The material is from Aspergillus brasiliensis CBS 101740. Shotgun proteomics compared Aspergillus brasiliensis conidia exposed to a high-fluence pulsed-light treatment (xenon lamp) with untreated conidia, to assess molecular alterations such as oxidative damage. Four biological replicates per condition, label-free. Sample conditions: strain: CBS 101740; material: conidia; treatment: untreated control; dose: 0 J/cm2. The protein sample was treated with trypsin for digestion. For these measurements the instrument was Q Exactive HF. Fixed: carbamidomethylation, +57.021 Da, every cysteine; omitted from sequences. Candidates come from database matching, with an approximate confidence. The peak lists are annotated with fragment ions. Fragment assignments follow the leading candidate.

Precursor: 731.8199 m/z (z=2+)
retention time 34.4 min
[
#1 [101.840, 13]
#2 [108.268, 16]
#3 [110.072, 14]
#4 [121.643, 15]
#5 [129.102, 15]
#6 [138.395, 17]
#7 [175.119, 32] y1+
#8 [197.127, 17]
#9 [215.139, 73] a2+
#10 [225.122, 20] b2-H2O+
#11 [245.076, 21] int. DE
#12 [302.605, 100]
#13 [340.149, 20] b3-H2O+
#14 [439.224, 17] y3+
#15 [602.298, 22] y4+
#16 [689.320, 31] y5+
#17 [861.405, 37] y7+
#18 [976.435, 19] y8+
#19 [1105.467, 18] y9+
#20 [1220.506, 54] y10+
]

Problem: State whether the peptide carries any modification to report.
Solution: No modification to report.

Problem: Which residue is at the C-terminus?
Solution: R = arginine.

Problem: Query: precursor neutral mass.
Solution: Multiplying (m/z − 1.00728) by 2 gives a neutral mass of 1461.625 Da.

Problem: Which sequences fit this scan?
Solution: EIDEDTASYTYR, probability 99%